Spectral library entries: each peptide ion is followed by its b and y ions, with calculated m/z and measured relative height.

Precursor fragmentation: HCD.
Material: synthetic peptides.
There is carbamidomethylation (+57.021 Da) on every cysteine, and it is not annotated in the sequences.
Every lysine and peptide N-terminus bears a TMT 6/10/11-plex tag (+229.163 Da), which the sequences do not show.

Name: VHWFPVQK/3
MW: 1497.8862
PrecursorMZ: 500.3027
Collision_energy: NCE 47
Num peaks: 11
233.652 7 b2++
326.692 9 b3++
329.239 78 b1
376.276 30 y1
400.226 1 b4++
466.298 100 b2
504.334 35 y2
603.403 14 y3
652.377 5 b3
700.456 11 y4
799.445 1 b4

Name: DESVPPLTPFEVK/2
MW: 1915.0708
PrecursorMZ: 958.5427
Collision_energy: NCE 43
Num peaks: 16
345.197 36 b1
376.276 39 y1
474.240 57 b2
475.344 22 y2
561.272 100 b3
604.387 11 y3
628.876 3 y9++
660.340 34 b4
751.455 5 y4
757.393 4 b5
848.508 41 y5
949.556 8 y6
967.530 2 b7
1062.640 2 y7
1159.692 4 y8
1256.745 10 y9

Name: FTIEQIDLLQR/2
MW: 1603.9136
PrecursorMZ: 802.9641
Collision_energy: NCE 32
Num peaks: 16
175.119 25 y1
377.239 33 b1
478.286 17 b2
529.346 100 y4
591.370 17 b3
720.413 25 b4
848.472 25 b5
885.515 17 y7
961.556 17 b6
1014.558 17 y8
1076.583 75 b7
1127.642 17 y9
1189.667 17 b8
1228.690 33 y10
1302.751 8 b9
1430.809 8 b10

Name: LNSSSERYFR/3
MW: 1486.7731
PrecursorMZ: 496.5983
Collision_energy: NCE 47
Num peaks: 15
175.119 100 y1
321.180 11 y4++
322.187 22 y2
343.254 62 b1
457.297 66 b2
472.733 5 y7++
485.251 38 y3
502.272 5 b7++
516.249 4 y8++
544.329 27 b3
573.270 4 y9++
631.361 12 b4
641.352 3 y4
718.393 8 b5
847.436 4 b6